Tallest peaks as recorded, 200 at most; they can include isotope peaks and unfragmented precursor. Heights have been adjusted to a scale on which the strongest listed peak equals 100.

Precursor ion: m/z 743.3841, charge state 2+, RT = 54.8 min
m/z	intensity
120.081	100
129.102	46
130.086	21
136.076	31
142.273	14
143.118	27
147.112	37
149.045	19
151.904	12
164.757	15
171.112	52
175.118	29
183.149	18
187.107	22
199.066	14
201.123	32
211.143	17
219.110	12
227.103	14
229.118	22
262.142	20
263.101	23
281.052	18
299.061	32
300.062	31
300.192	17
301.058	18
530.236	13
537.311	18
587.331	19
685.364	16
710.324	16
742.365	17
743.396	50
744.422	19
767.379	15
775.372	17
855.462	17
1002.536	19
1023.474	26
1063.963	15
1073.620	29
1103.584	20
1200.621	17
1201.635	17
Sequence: VADPTFLGYFIDK
Probability correct: 99%
Modifications: none; Chemical formula: C72H104N14O20; Calculated mass: 1484.7551 Da; Cleavages seen: 8 of 12; Observed mass: 1484.754 Da
Interpreted peaks: 147.112 = y1 | 262.142 = y2 | 685.364 = y5 | 855.462 = y7 | 1002.536 = y8 | 1103.584 = y9 | 1200.621 = y10 | 171.112 = b2 | 129.102 = y1-H2O | 130.086 = y1-NH3 | 143.118 = a2 | 201.123 = int. ID-CO | 229.118 = int. ID | 120.081 = immonium F | 136.076 = immonium Y

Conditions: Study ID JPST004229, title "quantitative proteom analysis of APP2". Derived from Arabidopsis thaliana. For digestion, trypsin was used. Tandem mass spectra were obtained on Orbitrap Exploris 480 by means of HCD fragmentation.